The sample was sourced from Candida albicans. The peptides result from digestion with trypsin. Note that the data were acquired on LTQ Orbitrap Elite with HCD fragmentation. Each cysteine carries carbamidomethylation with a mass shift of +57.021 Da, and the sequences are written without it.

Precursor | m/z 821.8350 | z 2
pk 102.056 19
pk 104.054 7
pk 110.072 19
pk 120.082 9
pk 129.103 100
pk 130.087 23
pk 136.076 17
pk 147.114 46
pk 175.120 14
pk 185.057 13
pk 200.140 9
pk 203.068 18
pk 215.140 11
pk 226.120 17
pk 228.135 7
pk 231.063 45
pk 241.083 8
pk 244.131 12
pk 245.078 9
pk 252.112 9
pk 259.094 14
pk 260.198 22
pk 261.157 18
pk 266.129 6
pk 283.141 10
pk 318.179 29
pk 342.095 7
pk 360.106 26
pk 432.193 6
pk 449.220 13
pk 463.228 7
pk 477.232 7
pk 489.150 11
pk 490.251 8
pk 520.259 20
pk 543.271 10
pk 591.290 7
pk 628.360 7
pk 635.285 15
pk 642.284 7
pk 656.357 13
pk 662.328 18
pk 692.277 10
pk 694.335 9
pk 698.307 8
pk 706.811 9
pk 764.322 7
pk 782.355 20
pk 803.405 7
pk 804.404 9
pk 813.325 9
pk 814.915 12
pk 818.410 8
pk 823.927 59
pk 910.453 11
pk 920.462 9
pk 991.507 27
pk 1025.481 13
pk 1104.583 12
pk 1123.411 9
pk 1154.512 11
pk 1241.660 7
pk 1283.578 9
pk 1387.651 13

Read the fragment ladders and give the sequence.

Precursor m/z = 821.8350, charge = 2+, neutral mass = 1641.655 Da.

y series, reading in from the C-terminus, initial value water plus a proton (19.018):
y1 147.114: +128.096 = K
y2 261.157: +114.043 = N
y3 318.179: +57.022 = G
y4 449.220: +131.041 = M
y5 520.259: +71.039 = A
y6 635.285: +115.026 = D
y7 782.355: +147.070 = F
y8 910.453: +128.098 = K
y9 1025.481: +115.028 = D
y10 1154.512: +129.031 = E
From the end of the y ladder to the whole peptide (MH+): 488.15 = a gap of unknown composition

b series, N-terminal residue first, counted from a proton (1.007):
b2 231.063: +230.056 = possibly D + D
b3 360.106: +129.043 = E
b4 489.150: +129.044 = E
b 1123.411: +634.261 = a gap of unknown composition

Reading, N- to C-terminus: [230.056]EEEDKFDAMGNK (unresolved stretches are given as masses).

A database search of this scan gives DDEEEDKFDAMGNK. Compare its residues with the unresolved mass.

230.056 Da is DD, whose residues add up to 230.054.
Peptide mass: 1641.646 Da (calculated).

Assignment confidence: 0.99
Peak annotations:
mz,ion
102.056,E immonium
104.054,M immonium
120.082,F immonium
129.103,y1-18
130.087,y1-17
147.114,y1
203.068,a2
231.063,b2
241.083,int(EE-18)
244.131,y2-17
245.078,int(DE)
259.094,int(EE)
261.157,y2
318.179,y3
342.095,b3-18
360.106,b3
432.193,y4-17
449.220,y4
489.150,b4
520.259,y5
635.285,y6
642.284,y11^2
706.811,y12^2
764.322,y13^2
782.355,y7
813.325,precursor-17^2
910.453,y8
1025.481,y9
1123.411,b9
1154.512,y10